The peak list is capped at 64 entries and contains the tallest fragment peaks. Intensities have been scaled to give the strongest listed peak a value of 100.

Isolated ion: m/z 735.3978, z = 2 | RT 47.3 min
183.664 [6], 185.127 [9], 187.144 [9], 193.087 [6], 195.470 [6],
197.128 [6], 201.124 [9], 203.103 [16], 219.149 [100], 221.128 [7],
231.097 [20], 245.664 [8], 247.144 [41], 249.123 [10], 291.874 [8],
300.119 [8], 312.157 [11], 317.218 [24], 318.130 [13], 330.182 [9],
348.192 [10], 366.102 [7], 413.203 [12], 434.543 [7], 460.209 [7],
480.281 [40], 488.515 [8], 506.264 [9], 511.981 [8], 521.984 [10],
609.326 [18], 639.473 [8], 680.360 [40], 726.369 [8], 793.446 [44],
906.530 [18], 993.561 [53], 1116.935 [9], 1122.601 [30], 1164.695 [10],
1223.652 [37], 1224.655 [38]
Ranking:
  VFTESLLAEYGIK (secure)
Mass error: -0.2 ppm
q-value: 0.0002
Protein: Sulfide-quinone reductase, putative (CT0117, Q8KG51)
Residues: 235-247
Organism: Chlorobaculum tepidum
Measured neutral mass: 1468.781 Da
Order not fixed by the main ion series: V1-F2, G11-K13
Ions assigned:
317.218: y3
480.281: y4
609.326: y5
680.360: y6
793.446: y7
906.530: y8
993.561: y9
1122.601: y10
1223.652: y11
247.144: b2
348.192: b3
330.182: b3-H2O
219.149: a2
185.127: LA internal
201.124: SL internal
203.103: TE-CO internal
221.128: FT-CO internal
231.097: TE internal
249.123: FT internal
300.119: TES-H2O internal
318.130: TES internal
1224.655: y11+i

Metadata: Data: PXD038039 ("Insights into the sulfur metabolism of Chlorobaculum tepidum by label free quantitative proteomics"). Sample: Chlorobaculum tepidum TLS. Proteolytic enzyme: trypsin. Fragmented by HCD.